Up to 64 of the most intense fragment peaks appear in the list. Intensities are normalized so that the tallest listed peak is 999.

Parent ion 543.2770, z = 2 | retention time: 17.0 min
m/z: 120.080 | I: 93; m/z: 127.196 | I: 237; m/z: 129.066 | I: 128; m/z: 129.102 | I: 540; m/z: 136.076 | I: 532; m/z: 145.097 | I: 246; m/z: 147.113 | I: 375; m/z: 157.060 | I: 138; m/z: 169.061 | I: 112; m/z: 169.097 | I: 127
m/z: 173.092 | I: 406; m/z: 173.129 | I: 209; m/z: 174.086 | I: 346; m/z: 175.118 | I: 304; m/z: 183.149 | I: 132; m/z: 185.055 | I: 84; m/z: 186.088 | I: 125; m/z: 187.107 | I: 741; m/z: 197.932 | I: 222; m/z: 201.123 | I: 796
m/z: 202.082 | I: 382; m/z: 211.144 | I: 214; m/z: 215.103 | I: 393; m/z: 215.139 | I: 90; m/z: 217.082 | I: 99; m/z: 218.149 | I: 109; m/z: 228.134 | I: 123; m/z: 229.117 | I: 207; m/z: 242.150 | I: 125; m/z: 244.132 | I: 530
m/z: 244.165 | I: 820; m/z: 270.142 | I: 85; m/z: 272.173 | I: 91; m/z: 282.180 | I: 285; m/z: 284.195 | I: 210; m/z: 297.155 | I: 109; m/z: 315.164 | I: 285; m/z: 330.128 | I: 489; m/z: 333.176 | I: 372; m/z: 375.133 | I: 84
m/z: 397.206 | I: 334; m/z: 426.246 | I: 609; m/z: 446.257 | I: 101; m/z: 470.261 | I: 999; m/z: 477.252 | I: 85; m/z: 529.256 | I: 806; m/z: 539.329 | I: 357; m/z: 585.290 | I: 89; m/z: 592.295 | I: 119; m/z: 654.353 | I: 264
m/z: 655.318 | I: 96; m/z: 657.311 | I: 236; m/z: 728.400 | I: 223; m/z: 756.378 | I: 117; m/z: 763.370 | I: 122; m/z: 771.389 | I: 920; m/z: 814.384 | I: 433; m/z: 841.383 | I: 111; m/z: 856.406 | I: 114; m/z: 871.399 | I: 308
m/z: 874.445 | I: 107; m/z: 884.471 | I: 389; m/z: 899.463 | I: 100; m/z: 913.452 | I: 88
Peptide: NSLSVDPEPK
Posterior probability: 99%
Other contenders: -
Elemental formula: C46H76N12O18
Calculated monoisotopic mass: 1084.5401 Da
Mass error: -0.6 ppm
Intensity explained: 30%
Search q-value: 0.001
Neutral mass: 1084.539 Da
Assigned peaks: 147.113 y1, 244.165 y2, 470.261 y4, 585.290 y5, 771.389 y7, 884.471 y8, 202.082 b2, 315.164 b3, 129.102 y1-H2O, 477.252 y9-H2O(2+), 185.055 b2-NH3, 297.155 b3-H2O, 174.086 a2

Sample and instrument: For digestion, trypsin was used. Fragmented using HCD.